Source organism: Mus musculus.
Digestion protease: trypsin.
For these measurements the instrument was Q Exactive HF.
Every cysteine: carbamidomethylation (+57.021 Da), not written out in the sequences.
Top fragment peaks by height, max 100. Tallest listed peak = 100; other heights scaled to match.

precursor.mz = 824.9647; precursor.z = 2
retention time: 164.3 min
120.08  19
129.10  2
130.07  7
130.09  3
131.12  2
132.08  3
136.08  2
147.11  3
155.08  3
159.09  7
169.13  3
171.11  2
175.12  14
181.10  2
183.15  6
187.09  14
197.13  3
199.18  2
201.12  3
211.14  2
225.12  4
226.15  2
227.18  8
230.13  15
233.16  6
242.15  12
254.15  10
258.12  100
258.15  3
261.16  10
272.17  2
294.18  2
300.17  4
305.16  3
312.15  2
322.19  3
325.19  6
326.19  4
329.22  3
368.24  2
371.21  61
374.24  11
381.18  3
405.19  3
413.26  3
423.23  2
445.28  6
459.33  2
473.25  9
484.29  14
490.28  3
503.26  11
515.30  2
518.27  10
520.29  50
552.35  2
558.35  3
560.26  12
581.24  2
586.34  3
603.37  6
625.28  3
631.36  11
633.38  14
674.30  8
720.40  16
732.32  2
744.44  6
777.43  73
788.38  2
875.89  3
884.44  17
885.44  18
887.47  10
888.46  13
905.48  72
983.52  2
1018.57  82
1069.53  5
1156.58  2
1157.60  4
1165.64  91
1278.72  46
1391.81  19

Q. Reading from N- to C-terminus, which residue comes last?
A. Arginine, symbol R.

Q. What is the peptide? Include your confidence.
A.
  AWLLFLQGSLPTFR (99%)

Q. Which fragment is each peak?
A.
120.08  immonium F
159.09  immonium W
175.12  y1
183.15  internal LP-CO
199.18  internal LL-CO
201.12  internal SL
211.14  internal LP
227.18  internal LL
230.13  a2
233.16  internal LF-CO
242.15  internal LQ
258.12  b2
261.16  internal LF
272.17  internal WL-CO
300.17  internal WL
305.16  y2-NH3
322.19  y2
371.21  b3
374.24  internal LLF
413.26  internal WLL
423.23  y3
484.29  b4
503.26  y4-NH3
520.29  y4
603.37  a5
631.36  b5
633.38  y5
720.40  y6
744.44  b6
777.43  y7
888.46  y8-NH3
905.48  y8
1018.57  y9
1165.64  y10
1278.72  y11
1391.81  y12

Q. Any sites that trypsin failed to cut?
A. No, none.